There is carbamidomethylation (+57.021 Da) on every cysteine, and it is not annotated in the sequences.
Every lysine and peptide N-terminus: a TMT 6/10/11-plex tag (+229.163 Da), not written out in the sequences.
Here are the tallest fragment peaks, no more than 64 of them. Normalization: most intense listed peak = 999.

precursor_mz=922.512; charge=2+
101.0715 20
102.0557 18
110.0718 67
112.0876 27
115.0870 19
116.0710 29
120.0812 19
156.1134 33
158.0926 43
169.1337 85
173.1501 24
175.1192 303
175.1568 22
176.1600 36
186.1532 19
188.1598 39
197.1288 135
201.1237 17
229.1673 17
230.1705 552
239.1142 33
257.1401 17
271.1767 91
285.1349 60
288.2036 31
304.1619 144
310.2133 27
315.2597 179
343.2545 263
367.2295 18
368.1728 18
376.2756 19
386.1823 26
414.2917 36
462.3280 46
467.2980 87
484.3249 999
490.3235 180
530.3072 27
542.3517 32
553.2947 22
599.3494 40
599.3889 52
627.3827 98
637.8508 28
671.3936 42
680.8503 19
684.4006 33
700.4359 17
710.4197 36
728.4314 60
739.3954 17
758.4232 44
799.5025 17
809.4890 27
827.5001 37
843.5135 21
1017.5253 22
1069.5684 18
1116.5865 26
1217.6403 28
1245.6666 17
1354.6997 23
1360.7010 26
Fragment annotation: 175.12 -> y1 +R, 288.20 -> y2 +I, 484.32 -> y4 +PV, 599.35 -> y5 +D, 1017.53 -> y9, 1116.59 -> y10 +V, 1217.64 -> y11 +T, 1354.70 -> y12 +H, 343.25 -> b1 +I, 490.32 -> b2 +F, 627.38 -> b3 +H, 728.43 -> b4 +T, 827.50 -> b5 +V, 1245.67 -> b9, 1360.70 -> b10 +D, 680.85 -> b10++, 158.09 -> y1-NH3, 271.18 -> y2-NH3, 467.30 -> y4-NH3, 710.42 -> b4-H2O, 809.49 -> b5-H2O, 315.26 -> a1, 462.33 -> a2, 599.39 -> a3, 700.44 -> a4, 799.50 -> a5, 169.13 -> PV-CO internal, 197.13 -> PV internal, 201.12 -> TV internal, 239.11 -> HT internal, 257.14 -> FH-CO internal, 285.13 -> FH internal, 310.21 -> PVI internal, 368.17 -> FHT-H2O internal, 386.18 -> FHT internal, 110.07 -> immonium H, 112.09 -> immonium R-NH3, 120.08 -> immonium F, 230.17 -> cleaved tag
Hits:
1. IFHTVTTTDDPVIR - very high
Modifications: only the fixed ones
Formula: C80[13C]4H135N20[15N]O25
Theoretical neutral mass: 1843.0043 Da
Share of listed intensity explained: 83%
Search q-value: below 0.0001
Protein match: Eukaryotic translation initiation factor 3 subunit D (Eif3d, O70194)
Observed mass: 1843.009 Da
Order not fixed by the main ion series: T6-D9, P11-V12

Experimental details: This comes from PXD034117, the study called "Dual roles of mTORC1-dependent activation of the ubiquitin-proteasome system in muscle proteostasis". This sample is of Mus musculus origin. Recorded for this sample: material: skeletal muscle. For digestion, trypsin was used. Mass spectrometer used: Q Exactive HF.